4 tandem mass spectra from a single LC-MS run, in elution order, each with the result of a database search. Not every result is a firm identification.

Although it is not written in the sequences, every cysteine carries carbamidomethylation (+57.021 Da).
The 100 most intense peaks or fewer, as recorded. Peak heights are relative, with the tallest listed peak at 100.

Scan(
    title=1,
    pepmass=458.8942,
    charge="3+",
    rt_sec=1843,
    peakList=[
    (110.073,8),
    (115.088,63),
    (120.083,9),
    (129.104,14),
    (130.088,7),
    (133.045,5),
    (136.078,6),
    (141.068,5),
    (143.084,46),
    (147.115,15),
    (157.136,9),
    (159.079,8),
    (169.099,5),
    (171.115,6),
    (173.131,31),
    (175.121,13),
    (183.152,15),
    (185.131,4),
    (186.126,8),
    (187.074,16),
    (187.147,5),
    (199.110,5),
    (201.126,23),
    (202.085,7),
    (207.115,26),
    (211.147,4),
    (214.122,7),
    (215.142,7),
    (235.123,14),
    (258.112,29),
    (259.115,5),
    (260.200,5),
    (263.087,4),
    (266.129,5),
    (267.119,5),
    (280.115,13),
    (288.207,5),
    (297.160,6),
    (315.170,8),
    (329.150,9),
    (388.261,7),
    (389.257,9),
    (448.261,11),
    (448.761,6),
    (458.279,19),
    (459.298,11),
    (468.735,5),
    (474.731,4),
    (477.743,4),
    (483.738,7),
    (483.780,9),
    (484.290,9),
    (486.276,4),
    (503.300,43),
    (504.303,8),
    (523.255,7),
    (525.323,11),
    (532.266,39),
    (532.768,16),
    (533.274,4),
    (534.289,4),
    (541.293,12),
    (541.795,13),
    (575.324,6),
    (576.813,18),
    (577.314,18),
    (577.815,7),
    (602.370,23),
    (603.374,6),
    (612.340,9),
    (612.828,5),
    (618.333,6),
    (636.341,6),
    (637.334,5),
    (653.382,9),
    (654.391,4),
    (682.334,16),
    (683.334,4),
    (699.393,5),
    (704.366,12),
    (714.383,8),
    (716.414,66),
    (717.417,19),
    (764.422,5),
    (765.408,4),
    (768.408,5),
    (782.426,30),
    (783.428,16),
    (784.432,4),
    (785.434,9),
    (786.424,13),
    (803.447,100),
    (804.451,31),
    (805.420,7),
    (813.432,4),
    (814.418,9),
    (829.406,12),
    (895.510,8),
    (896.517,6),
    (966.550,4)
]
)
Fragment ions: 110.073 = immonium H, 120.083 = immonium F, 130.088 = y_1-NH3, 133.045 = a_1, 147.115 = y_1, 280.115 = a_2, 468.735 = y_8-H2O²⁺, 477.743 = y_8²⁺, 484.290 = y_4-H2O, 768.408 = y_6
Assignment: CFIEGEHVQQK
Confidence: weak
Close rivals: none

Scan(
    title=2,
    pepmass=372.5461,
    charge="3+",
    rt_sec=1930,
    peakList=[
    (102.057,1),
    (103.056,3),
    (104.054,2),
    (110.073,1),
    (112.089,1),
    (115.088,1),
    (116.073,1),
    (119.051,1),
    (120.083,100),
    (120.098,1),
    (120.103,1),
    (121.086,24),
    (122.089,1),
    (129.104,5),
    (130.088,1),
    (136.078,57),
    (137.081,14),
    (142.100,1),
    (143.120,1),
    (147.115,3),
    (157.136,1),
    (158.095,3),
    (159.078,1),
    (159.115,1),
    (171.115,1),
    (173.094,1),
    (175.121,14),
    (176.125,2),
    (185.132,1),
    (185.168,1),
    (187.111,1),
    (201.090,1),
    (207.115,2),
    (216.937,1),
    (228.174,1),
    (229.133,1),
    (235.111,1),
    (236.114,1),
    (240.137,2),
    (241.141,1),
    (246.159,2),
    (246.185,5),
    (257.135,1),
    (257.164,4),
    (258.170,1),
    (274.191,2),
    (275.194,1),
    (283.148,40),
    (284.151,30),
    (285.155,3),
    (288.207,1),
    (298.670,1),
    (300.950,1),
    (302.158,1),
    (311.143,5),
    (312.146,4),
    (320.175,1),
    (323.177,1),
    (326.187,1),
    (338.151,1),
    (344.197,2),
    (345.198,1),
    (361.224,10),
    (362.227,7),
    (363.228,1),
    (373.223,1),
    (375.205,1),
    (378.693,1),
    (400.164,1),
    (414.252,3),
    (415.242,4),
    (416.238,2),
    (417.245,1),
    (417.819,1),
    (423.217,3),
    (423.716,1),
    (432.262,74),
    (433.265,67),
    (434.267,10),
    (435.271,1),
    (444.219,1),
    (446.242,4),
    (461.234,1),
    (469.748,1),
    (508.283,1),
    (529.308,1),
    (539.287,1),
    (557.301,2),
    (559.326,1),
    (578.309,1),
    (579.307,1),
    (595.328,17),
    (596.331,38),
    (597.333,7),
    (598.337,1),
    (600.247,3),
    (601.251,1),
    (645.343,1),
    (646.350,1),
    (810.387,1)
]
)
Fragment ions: 102.057 = immonium E, 112.089 = immonium R-NH3, 158.095 = y_1-NH3, 175.121 = y_1, 176.125 = y_1+i, 229.133 = y_2-NH3, 246.159 = y_2, 375.205 = y_3, 444.219 = b_4, 446.242 = y_4, 529.308 = a_5, 539.287 = b_5-H2O, 557.301 = b_5, 559.326 = y_5
Assignment: KADELIAEAR
Confidence: strong
Close rivals: none
Calculated mass: 1114.5982 Da
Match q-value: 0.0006

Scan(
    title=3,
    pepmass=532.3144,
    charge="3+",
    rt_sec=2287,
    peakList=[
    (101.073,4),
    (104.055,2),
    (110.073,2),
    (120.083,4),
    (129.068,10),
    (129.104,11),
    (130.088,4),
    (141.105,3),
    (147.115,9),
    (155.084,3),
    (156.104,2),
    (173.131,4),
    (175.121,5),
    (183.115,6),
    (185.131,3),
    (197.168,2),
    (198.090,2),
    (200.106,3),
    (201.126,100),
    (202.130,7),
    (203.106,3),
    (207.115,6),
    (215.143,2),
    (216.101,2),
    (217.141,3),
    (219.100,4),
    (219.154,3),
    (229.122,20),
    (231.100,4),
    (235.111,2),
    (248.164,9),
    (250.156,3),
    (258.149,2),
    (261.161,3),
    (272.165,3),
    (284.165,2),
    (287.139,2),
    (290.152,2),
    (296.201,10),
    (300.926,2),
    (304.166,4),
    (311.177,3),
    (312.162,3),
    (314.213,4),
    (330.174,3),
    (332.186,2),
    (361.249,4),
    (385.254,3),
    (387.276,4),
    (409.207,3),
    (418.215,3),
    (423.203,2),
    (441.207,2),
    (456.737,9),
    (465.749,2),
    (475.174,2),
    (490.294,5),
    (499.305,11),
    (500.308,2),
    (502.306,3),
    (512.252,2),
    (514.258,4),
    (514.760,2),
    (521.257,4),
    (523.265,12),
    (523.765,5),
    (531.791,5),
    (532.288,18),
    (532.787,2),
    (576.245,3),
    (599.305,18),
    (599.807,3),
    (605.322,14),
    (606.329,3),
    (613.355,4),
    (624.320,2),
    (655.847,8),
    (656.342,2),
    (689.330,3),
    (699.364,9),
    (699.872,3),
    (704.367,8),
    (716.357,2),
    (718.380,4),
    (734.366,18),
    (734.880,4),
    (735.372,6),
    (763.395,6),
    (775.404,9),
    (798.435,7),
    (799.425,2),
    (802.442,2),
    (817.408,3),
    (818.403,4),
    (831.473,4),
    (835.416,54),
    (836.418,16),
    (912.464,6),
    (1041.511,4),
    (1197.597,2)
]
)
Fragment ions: 101.073 = immonium Q, 175.121 = y_1, 250.156 = y_4²⁺, 499.305 = y_4, 500.308 = y_4+i, 613.355 = y_5, 798.435 = y_8
Assignment: KILINSQGGANPLNR
Confidence: strong
Close rivals: none
Calculated mass: 1593.8951 Da
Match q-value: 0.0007
Looks chimeric with: AGASLGVEHASDDVIR (3+, m/z 532.94): 129.068 = b_2, 200.106 = b_3, 287.139 = b_4, 387.276 = y_3, 502.306 = y_4, 704.367 = y_6, 775.404 = y_7, 912.464 = y_8, 1041.511 = y_9, 1197.597 = y_11

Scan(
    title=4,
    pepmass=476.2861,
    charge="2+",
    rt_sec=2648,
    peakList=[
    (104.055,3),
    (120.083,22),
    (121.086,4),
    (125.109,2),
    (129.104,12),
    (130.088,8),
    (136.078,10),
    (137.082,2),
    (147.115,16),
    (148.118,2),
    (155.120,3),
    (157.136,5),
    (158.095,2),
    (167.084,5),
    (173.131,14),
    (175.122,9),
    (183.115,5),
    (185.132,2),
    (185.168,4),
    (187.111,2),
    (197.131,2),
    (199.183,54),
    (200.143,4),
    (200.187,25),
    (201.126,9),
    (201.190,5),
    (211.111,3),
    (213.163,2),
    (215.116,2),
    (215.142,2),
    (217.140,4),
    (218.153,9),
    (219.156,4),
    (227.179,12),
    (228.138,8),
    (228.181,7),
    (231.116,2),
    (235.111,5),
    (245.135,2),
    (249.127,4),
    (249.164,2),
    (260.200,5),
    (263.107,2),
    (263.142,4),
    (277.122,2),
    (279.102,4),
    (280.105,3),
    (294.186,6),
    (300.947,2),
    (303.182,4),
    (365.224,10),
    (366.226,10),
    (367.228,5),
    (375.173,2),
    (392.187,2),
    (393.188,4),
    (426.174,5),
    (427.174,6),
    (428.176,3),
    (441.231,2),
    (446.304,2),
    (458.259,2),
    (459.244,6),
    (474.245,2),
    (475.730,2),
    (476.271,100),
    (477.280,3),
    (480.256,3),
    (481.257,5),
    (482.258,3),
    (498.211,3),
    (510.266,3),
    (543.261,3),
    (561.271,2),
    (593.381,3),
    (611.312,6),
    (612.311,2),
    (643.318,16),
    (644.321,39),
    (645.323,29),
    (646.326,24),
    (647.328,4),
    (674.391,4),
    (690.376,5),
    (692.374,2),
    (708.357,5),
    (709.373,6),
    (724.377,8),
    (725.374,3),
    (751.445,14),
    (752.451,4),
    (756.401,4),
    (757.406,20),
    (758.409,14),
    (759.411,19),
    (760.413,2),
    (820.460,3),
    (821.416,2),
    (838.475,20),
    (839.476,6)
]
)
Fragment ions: 120.083 = immonium F, 121.086 = immonium F+i, 129.104 = y_1-H2O, 130.088 = y_1-NH3, 147.115 = y_1, 148.118 = y_1+i, 173.131 = a_2, 183.115 = b_2-H2O, 201.126 = b_2, 215.142 = y_4-NH3²⁺, 260.200 = y_2, 446.304 = y_4, 692.374 = b_7, 751.445 = y_7, 752.451 = y_7+i, 820.460 = y_8-H2O, 838.475 = y_8, 839.476 = y_8+i
Assignment: LSGTFSVIK
Confidence: very strong
Close rivals: none
Calculated mass: 950.5437 Da
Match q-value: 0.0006

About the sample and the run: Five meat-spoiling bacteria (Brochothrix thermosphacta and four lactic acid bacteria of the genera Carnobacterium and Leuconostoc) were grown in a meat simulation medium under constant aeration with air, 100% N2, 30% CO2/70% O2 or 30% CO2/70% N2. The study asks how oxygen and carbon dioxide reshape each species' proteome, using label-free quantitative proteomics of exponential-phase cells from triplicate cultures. The sample: material: bacterial cells; medium: meat simulation medium; time: exponential growth phase. The enzyme used for digestion was trypsin. The spectra come from Q Exactive HF-X, and fragmentation was by HCD.